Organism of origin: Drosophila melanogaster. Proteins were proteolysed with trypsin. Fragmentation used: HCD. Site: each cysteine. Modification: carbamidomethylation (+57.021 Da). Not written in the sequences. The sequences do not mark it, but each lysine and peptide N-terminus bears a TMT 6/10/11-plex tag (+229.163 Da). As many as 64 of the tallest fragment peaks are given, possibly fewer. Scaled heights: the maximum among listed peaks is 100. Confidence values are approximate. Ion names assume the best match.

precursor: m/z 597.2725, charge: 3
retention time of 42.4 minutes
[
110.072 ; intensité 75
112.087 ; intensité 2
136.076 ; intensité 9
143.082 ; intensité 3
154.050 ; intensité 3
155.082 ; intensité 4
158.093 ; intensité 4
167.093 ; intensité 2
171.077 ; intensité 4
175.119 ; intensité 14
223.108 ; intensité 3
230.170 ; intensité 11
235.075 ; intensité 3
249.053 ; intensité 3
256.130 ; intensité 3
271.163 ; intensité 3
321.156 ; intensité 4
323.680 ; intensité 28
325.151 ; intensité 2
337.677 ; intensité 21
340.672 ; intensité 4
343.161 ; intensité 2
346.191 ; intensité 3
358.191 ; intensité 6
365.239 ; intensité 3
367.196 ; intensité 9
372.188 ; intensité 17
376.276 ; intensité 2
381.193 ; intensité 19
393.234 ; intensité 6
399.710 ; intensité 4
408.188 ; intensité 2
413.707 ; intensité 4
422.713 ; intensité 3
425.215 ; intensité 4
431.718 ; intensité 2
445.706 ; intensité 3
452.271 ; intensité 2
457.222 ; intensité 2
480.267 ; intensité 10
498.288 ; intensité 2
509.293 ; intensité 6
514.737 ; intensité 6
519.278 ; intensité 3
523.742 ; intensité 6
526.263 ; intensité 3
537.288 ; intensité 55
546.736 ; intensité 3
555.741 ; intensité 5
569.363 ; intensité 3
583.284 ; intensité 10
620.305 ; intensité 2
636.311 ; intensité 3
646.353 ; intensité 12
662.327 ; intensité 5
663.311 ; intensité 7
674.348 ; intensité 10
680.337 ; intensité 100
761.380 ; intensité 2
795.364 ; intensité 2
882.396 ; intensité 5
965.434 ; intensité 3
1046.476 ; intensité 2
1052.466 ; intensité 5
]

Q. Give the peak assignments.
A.
175.12: y1 +R
425.22: y3 +SY
526.26: y4 +T
583.28: y5 +G
680.34: y6 +P
340.67: y6++
795.36: y7 +D
882.40: y8 +S
393.23: b1 +Y
480.27: b2 +S
537.29: b3 +G
674.35: b4 +H
337.68: b4++
761.38: b5 +S
381.19: b5++
555.74: b8++ +M[Oxidation]SD
158.09: y1-NH3
321.16: y2-NH3
408.19: y3-NH3
662.33: y6-H2O
663.31: y6-NH3
965.43: y9-CH4SO
1052.47: y10-CH4SO
519.28: b3-H2O
372.19: b5-H2O++
445.71: b6-H2O++
1046.48: b8-CH4SO
546.74: b8-H2O++
365.24: a1
452.27: a2
509.29: a3
646.35: a4
155.08: int(PG)
235.08: int(SM[Oxidation])
256.13: int(PGT)
343.16: int(PGTS)
110.07: imm(H)
112.09: imm(R-NH3)
136.08: imm(Y)
230.17: intact tag

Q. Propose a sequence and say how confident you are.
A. YSGHSM[Oxidation]SDPGTSYR, probability 99%